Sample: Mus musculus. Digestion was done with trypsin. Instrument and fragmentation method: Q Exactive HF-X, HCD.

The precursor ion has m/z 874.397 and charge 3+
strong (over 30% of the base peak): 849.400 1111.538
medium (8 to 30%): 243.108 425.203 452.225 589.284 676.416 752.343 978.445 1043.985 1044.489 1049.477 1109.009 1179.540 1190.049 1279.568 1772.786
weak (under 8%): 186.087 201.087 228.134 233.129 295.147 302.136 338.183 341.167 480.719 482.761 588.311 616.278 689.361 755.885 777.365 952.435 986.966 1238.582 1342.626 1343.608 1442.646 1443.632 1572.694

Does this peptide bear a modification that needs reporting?
No, none.

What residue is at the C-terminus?
Arginine, i.e. R.

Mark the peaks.
338.183 (y2 +YR), 452.225 (y3 +N), 589.284 (y4 +H), 295.147 (y4^2), 752.343 (y5 +Y), 849.400 (y6 +P), 425.203 (y6^2), 978.445 (y7 +E), 1049.477 (y8 +A), 1279.568 (y10 +TE), 1442.646 (y11 +Y), 986.966 (y15^2), 1043.985 (y16^2 +N), 1190.049 (y18^2 +YE), 243.108 (b3 +GGQ), 952.435 (b8), 1179.540 (b10 +VQ), 1342.626 (b11 +Y), 1572.694 (b13 +TE), 1772.786 (b15 +AE), 480.719 (y7-H2O^2), 186.087 (int(GQ)), 201.087 (int(EA)), 228.134 (int(VQ)), 302.136 (int(TEA)), 1044.489 (y16^2 13C)

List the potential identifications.
GGQYENFRVQYTEAEPYHNYR
Match confidence: firm

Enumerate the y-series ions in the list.
y2, y3, y4, y5, y6, y7, y8, y10, y11, y15, y16 and y18.

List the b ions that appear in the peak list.
b3, b8, b10, b11, b13 and b15.

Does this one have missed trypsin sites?
n = 1; after R8.